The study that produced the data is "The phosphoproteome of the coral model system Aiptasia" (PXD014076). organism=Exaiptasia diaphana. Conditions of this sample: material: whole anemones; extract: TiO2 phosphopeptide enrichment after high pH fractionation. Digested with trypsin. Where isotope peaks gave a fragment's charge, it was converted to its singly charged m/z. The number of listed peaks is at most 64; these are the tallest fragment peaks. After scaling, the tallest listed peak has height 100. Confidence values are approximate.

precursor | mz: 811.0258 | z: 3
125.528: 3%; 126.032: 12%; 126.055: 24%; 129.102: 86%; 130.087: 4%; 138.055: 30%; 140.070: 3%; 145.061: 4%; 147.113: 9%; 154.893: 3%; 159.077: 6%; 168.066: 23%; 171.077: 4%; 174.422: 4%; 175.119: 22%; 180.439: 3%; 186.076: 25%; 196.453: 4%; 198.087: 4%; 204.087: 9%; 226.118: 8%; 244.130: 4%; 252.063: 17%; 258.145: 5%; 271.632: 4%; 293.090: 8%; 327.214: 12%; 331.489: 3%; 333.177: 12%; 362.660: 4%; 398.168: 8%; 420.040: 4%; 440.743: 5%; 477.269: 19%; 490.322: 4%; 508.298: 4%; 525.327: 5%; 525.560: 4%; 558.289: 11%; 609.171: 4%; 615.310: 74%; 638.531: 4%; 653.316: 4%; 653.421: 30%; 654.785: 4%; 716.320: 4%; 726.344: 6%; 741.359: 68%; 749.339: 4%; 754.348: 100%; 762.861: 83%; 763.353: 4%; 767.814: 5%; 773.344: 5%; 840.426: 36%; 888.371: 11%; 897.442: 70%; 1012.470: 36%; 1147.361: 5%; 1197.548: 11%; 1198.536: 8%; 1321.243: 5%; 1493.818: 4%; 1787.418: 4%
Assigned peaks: 147.113 -> y1; 333.177 -> y3; 558.289 -> y5; 615.310 -> y6; 840.426 -> y8; 897.442 -> y9; 1012.470 -> y10; 1197.548 -> y12; 716.320 -> b7; 773.344 -> b8; 888.371 -> b9; 767.814 -> b16(2+); 129.102 -> y1-H2O; 130.087 -> y1-NH3; 258.145 -> y2-H2O; 726.344 -> y7-NH3; 763.353 -> y16-H2O(2+); 398.168 -> b4-H2O; 145.061 -> a2
Matches:
1. DGDKGDKGDTGSTGQDGPQGPQGEK (90%)
Modified residues: none; Elemental formula: C95H151N31O44; Theoretical neutral mass: 2430.0531 Da; Precursor mass error: +1.0 ppm; Share of listed intensity explained: 40%; Observed mass: 2430.056 Da